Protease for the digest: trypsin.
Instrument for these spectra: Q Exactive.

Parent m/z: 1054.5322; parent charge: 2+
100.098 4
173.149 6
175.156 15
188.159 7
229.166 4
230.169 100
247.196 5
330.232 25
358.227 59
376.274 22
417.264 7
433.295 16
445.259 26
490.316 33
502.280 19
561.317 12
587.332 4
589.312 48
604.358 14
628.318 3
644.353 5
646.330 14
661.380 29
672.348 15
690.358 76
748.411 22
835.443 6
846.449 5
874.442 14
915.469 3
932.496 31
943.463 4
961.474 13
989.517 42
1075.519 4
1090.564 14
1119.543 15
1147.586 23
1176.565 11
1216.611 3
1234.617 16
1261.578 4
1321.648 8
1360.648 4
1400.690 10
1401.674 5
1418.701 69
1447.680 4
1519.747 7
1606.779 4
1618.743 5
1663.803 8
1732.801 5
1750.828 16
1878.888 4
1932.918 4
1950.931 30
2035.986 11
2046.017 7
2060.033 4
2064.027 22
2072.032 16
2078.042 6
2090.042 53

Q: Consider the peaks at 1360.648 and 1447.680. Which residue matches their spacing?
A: The difference is 87.032, which corresponds to serine (S), residue mass 87.032.

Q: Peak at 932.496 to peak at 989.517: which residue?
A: Peak-to-peak difference 57.021; matches glycine (G), residue mass 57.021.

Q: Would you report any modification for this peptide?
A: Yes. Reportable: a TMT 6/10/11-plex tag on the N-terminus and a TMT 6/10/11-plex tag on K19.

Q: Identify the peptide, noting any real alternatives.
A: [TMT6plex]-QSGSTPSSGTGPSSGNGGK[TMT6plex]
P(correct): 99%

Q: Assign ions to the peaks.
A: 230.169 tag ion, 330.232 a1, 358.227 b1, 376.274 y1, 417.264 a2, 433.295 y2, 445.259 b2, 490.316 y3, 502.280 b3, 561.317 a4, 587.332 y4-NH3, 589.312 b4, 604.358 y4, 644.353 y5-NH3, 661.380 y5, 672.348 b5-H2O, 690.358 b5, 748.411 y6, 835.443 y7, 846.449 a7, 874.442 b7, 915.469 y8-NH3, 932.496 y8, 943.463 b8-H2O, 961.474 b8, 989.517 y9, 1090.564 y10, 1119.543 b10, 1147.586 y11, 1176.565 b11, 1216.611 y12-H2O, 1234.617 y12, 1321.648 y13, 1360.648 b13, 1400.690 y14-H2O, 1401.674 y14-NH3, 1418.701 y14, 1447.680 b14, 1519.747 y15, 1606.779 y16, 1618.743 b16, 1663.803 y17, 1732.801 b18, 1750.828 y18

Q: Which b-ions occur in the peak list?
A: b1, b2, b3, b4, b5, b7, b8, b10, b11, b13, b14, b16 and b18.

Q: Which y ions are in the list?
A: y1, y2, y3, y4, y5, y6, y7, y8, y9, y10, y11, y12, y13, y14, y15, y16, y17 and y18.

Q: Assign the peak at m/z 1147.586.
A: The annotation at m/z 1147.586 is y11, which stands for the last 11 residues (GTGPSSGNGGK), charge 1+.

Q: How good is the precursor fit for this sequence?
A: Calc. m/z 1054.5346, error -2.3 ppm.